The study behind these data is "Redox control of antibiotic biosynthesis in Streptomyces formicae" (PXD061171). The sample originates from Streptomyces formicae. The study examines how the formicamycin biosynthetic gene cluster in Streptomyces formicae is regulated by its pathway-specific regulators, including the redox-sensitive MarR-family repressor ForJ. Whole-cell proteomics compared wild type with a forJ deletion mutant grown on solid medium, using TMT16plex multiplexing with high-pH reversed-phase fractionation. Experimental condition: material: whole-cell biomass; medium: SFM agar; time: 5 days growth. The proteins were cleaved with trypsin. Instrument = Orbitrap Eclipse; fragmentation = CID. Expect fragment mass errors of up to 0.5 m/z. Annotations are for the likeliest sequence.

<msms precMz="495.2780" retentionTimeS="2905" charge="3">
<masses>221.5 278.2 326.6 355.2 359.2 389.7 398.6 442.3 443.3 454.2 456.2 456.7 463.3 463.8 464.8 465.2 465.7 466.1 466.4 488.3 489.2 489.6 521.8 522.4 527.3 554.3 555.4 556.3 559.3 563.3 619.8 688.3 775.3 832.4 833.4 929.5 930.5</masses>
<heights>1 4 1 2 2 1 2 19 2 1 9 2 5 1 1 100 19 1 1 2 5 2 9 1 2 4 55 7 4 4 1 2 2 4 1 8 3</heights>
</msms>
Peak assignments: 488.3 = y4, 559.3 = y5, 688.3 = y6, 775.3 = y7, 832.4 = y8, 929.5 = y9, 465.2 = y9++, 521.8 = y10++, 442.3 = b1, 555.4 = b2, 278.2 = b2++, 355.2 = b4++, 463.3 = b6++, 563.3 = b8++, 456.2 = y9-H2O++, 554.3 = b8-H2O++, 443.3 = b1 isotope, 556.3 = b2 isotope, 833.4 = y8 isotope, 930.5 = y9 isotope
Ranked matches:
- (tmtpro)-HLPGSEAEIAR: 0.99
Modifications: a TMTpro tag on the N-terminus
Formula: C58[13C]7H107N17[15N]2O20
Matched intensity: 84%
Bond coverage: 8 of 10
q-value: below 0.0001
Organism: Streptomyces formicae
Observed mass: 1482.812 Da
Residues the ladder does not order: I9-R11